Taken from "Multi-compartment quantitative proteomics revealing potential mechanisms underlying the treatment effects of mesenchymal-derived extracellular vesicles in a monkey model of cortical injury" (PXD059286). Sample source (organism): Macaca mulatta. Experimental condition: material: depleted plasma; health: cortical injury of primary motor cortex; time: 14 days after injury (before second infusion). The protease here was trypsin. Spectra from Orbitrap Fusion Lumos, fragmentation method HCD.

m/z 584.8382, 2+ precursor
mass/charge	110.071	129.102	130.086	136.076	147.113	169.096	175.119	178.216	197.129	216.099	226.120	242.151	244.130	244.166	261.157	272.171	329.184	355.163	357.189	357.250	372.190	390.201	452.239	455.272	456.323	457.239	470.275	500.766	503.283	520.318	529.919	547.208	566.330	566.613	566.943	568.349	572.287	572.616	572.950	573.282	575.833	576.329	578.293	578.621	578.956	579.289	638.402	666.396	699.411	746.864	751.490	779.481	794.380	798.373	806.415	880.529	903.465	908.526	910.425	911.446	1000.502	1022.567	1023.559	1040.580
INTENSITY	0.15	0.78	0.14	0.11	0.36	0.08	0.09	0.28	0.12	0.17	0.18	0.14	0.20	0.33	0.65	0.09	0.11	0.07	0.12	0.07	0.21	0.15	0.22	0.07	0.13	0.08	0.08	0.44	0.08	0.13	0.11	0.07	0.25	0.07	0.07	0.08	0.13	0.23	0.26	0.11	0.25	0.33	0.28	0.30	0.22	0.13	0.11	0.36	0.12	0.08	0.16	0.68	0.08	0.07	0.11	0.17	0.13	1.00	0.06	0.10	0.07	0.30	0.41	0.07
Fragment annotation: y1 (147.11), y2 (261.16), y3 (390.20), y4 (503.28), y6 (699.41), y9²⁺ (520.32), b3 (357.19), b4 (470.28), b6 (666.40), b7 (779.48), b8 (908.53), b9 (1022.57), y1-H2O (129.10), y1-NH3 (130.09), y2-NH3 (244.13), y3-H2O (372.19), a6 (638.40), a7 (751.49), a8 (880.53), prec-H2O²⁺ (575.83), prec-NH3²⁺ (576.33), int. PV (197.13)
Possible identities: {"EARLPVIENK": 0.99}
Modified residues: none | Elemental formula: C51H89N15O16 | Precursor mass error: +0.6 ppm | Share of listed intensity explained: 51% | Cleavages seen: 7 of 9 | Species: Macaca mulatta